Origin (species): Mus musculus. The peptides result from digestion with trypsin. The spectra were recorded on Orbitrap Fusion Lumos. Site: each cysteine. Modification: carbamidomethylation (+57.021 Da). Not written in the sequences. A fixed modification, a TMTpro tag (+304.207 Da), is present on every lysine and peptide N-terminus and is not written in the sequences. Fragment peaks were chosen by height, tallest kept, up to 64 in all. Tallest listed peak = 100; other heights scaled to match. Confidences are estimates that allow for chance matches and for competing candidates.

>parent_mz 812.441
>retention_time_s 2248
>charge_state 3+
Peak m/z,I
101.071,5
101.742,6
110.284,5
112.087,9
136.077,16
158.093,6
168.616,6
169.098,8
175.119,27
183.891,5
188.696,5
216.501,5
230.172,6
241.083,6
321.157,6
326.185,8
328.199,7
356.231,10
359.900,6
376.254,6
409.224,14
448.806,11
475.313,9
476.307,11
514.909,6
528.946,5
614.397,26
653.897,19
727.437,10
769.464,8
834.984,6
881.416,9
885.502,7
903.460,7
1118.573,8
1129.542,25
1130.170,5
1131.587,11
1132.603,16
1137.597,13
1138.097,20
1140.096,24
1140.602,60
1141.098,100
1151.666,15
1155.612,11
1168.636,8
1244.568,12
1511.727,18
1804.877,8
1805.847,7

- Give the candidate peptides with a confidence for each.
  AVRPPVPAVDFTNTQEAYR
Certainty: secure

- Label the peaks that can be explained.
  175.119 y1
409.224 y3
881.416 y7
1129.542 y9
1244.568 y10
1511.727 y13
1804.877 y16
376.254 b1
475.313 b2
653.897 b10^2
727.437 b11^2
834.984 b13^2
885.502 b14^2
158.093 y1-NH3
321.157 y2-NH3
614.397 b3-NH3
356.231 b4-NH3^2
101.071 immonium Q
112.087 immonium R-NH3
136.077 immonium Y

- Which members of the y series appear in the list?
  y1, y3, y7, y9, y10, y13 and y16.

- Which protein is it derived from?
  Proline dehydrogenase 1, mitochondrial (Prodh, Q9WU79), residues 44 to 62.